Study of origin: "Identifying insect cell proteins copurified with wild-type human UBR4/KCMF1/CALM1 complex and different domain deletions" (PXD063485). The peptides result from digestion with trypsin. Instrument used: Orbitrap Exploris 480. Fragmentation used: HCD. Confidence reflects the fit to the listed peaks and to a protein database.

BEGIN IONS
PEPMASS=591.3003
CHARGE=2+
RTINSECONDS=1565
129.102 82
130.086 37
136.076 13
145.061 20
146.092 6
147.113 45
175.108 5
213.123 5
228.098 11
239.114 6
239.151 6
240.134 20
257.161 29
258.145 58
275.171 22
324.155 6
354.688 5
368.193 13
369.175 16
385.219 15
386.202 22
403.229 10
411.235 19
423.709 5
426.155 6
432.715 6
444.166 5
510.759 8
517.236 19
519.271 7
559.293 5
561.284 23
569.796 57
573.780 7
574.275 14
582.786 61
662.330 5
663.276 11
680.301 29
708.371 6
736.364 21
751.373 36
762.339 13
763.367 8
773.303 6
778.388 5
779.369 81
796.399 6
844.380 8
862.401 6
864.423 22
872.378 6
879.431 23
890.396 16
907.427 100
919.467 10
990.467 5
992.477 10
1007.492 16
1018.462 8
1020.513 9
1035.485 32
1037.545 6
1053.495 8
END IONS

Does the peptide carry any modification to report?
Yes, as follows: carbamylation on the N-terminus.

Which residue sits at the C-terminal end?
Residue: lysine (K).

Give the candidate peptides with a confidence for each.
[Carbamyl]-TTDRYVQQK (90%)

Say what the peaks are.
129.102 (y_1-H2O), 130.086 (y_1-NH3), 136.076 (imm(Y)), 145.061 (b_1), 147.113 (y_1), 228.098 (b_2-H2O), 257.161 (y_2-H2O), 258.145 (y_2-NH3), 275.171 (y_2), 385.219 (y_3-H2O), 386.202 (y_3-NH3), 403.229 (y_3), 411.235 (y_6^2), 510.759 (y_8-NH3^2), 517.236 (b_4), 519.271 (y_8^2), 582.786 (parent-NH3^2), 663.276 (b_5-NH3), 680.301 (b_5), 751.373 (a_6), 762.339 (b_6-NH3), 779.369 (b_6), 879.431 (a_7), 890.396 (b_7-NH3), 907.427 (b_7), 919.467 (y_7-NH3), 1007.492 (a_8), 1018.462 (b_8-NH3), 1020.513 (y_8-NH3), 1035.485 (b_8), 1037.545 (y_8)

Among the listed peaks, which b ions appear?
b1, b4, b5, b6, b7 and b8.